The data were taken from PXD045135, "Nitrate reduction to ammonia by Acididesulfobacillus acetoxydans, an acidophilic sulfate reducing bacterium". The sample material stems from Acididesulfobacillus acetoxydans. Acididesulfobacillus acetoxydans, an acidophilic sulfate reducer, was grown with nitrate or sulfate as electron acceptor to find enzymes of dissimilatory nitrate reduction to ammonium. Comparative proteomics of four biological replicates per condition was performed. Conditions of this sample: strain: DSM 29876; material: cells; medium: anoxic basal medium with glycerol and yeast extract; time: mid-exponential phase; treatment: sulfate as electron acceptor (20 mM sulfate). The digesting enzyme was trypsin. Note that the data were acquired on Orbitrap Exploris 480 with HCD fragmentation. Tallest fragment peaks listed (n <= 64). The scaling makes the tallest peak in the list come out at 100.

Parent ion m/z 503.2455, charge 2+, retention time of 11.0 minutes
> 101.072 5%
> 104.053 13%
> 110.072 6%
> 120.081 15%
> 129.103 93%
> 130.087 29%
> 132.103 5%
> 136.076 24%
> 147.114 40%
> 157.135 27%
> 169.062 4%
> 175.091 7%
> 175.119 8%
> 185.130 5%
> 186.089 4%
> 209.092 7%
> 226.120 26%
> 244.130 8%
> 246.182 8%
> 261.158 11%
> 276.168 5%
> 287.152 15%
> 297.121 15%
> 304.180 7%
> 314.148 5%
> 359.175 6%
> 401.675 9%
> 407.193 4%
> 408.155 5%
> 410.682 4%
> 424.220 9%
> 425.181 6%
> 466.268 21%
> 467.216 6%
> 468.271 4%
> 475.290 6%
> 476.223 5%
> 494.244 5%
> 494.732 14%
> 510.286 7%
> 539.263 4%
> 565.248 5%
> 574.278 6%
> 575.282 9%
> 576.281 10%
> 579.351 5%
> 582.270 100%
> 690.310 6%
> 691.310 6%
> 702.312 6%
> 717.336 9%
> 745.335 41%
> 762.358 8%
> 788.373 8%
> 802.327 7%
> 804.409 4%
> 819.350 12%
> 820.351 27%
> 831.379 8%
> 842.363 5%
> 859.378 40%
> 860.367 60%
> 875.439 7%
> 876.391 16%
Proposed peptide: FRYDYNK - 0.95
PTMs: none
Calculated mass: 1004.4716 Da
Explained intensity: 53%
Bonds covered: 4 of 6
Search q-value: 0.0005
Taxon: Acididesulfobacillus acetoxydans
Measured neutral mass: 1004.476 Da
Fragment assignments: {"120.081": "imm F", "129.103": "y1-H2O", "130.087": "y1-NH3", "136.076": "imm Y", "147.114": "y1", "244.130": "y2-NH3", "261.158": "y2", "287.152": "b2-NH3", "304.180": "b2", "407.193": "y3-NH3", "424.220": "y3", "494.244": "parent-H2O²⁺", "494.732": "parent-NH3²⁺", "565.248": "b4-NH3", "582.270": "b4", "702.312": "y5", "717.336": "a5", "745.335": "b5", "831.379": "a6", "859.378": "b6"}